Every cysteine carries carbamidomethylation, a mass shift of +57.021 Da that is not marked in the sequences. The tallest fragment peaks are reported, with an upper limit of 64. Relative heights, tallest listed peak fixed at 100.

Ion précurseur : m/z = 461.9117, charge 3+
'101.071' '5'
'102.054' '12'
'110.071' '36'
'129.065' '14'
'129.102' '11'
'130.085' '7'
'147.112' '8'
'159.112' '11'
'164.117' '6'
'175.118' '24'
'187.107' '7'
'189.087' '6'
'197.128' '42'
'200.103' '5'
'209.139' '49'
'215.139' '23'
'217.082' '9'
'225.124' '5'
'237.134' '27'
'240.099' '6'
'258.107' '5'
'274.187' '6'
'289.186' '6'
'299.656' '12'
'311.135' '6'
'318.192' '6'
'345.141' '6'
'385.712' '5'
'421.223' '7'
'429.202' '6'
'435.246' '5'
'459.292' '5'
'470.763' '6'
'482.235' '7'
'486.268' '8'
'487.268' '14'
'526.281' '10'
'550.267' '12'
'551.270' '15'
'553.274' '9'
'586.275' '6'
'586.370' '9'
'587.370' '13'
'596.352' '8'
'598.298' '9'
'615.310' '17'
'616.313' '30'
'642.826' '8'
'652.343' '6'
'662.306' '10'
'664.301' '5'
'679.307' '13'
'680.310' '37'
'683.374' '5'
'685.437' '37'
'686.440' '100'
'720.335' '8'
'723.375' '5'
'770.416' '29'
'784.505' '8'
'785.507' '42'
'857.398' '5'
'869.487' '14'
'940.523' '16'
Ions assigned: [(147.112, "y1 +K"), (289.186, "y3 +AA"), (459.292, "y5 +AV"), (596.352, "y6 +H"), (683.374, "y7 +S"), (770.416, "y8 +S"), (385.712, "y8^2+"), (869.487, "y9 +V"), (435.246, "y9^2+"), (940.523, "y10 +A"), (470.763, "y10^2+"), (642.826, "y13^2+ +SEQ"), (187.107, "b2 +VS"), (129.102, "y1-H2O"), (130.085, "y1-NH3"), (526.281, "y11-NH3^2+"), (159.112, "a2"), (345.141, "internal-SEQ"), (101.071, "Q immonium"), (102.054, "E immonium"), (110.071, "H immonium")]
Assignment: VSEQAVSSHAVAAK (99%)
Modified residues: none
Calculated monoisotopic mass: 1382.7154 Da
Matched intensity: 24%
Backbone bonds with an ion: 10 of 13
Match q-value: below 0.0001
Protein match: Cwf21 protein (TGME49_282140, S8F6P8)
Residues: 146-159
Residues whose order the peaks leave open: E3-Q4, A10-V11

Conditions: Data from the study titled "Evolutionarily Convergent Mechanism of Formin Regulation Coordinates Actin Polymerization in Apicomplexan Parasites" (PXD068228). Sample: Toxoplasma gondii ME49. Sample conditions: strain: ME49; extract: in-gel tryptic digest. Proteins were subjected to digestion with trypsin. Recorded on Orbitrap Eclipse.